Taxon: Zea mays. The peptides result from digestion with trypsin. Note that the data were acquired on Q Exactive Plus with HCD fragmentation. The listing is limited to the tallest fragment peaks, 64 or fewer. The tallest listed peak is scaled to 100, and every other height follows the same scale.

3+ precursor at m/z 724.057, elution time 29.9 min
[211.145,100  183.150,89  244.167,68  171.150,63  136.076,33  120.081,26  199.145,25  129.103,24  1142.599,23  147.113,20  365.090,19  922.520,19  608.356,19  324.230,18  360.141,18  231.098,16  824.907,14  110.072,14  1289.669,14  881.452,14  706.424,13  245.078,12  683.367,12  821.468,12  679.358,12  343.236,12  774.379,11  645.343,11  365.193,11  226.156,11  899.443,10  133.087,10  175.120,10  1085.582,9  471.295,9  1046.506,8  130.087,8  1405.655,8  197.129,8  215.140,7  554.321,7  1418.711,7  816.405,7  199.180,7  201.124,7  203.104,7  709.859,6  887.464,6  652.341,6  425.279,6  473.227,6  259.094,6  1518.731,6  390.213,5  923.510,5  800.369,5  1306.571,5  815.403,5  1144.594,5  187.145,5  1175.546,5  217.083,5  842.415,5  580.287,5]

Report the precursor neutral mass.
Evaluating 3 × (m/z − 1.00728) gives 2169.149 Da.

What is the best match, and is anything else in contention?
VVPLITEEFGYTNVHQVPK (near certain, 99%)

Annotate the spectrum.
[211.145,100 [int(PL)]  183.150,89 [int(PL-CO)]  244.167,68 [y2]  171.150,63 [a2]  136.076,33 [immonium Y]  120.081,26 [immonium F]  199.145,25 [b2]  129.103,24 [y1-H2O]  1142.599,23 [y10]  147.113,20 [y1]  365.090,19 [?]  922.520,19 [y8]  608.356,19 [y5]  324.230,18 [int(PLI)]  360.141,18 [int(TEE)]  231.098,16 [int(TE)]  824.907,14 [y14^2]  110.072,14 [immonium H]  1289.669,14 [y11]  881.452,14 [y15^2]  706.424,13 [?]  245.078,12 [?]  683.367,12 [int(PLITEE)]  821.468,12 [y7]  679.358,12 [?]  343.236,12 [y3]  774.379,11 [y13^2]  645.343,11 [y11^2]  365.193,11 [int(VHQ)]  226.156,11 [y2-H2O]  899.443,10 [?]  133.087,10 [?]  175.120,10 [?]  1085.582,9 [p^2]  471.295,9 [y4]  1046.506,8 [?]  130.087,8 [y1-NH3]  1405.655,8 [?]  197.129,8 [int(VP)]  215.140,7 [int(IT)]  554.321,7 [int(PLITE)]  1418.711,7 [y12]  816.405,7 [?]  199.180,7 [?]  201.124,7 [?]  203.104,7 [int(TE-CO)]  709.859,6 [y12^2]  887.464,6 [?]  652.341,6 [?]  425.279,6 [int(PLIT)]  473.227,6 [int(ITEE)]  259.094,6 [int(EE)]  1518.731,6 [?]  390.213,5 [?]  923.510,5 [y8 13C]  800.369,5 [?]  1306.571,5 [?]  815.403,5 [?]  1144.594,5 [?]  187.145,5 [int(IT-CO)]  1175.546,5 [?]  217.083,5 [?]  842.415,5 [?]  580.287,5 [?]]